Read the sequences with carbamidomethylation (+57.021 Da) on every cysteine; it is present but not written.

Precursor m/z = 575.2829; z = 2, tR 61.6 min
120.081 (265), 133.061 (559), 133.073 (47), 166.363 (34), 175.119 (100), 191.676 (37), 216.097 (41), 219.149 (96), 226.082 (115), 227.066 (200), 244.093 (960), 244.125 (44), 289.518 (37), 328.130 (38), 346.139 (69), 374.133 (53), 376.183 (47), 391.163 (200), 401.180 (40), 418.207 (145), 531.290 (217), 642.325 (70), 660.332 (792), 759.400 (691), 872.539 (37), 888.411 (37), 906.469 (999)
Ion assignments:
175.119,y1 +R
418.207,y3 +NE
531.290,y4 +I
660.332,y5 +E
759.400,y6 +V
906.469,y7 +F
244.093,b2 +DQ
391.163,b3 +F
401.180,y3-NH3
642.325,y5-H2O
226.082,b2-H2O
227.066,b2-NH3
374.133,b3-NH3
216.097,a2
120.081,F immonium
Call: DQFVEINER
Est. probability: 0.99
Molecular formula: C49H76N14O18
Precursor mass error: +4.4 ppm
Matched intensity: 82%
Protein's organism: Hypsibius exemplaris
Order not shown by the fragments: D1-Q2, N7-E8

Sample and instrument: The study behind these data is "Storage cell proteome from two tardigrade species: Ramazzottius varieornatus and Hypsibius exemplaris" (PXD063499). Organisms in this study: Ramazzottius varieornatus and Hypsibius exemplaris. Experimental condition: material: storage cells; treatment: starved 48 h. Proteolysis: trypsin. These are HCD spectra acquired on Orbitrap Exploris 480.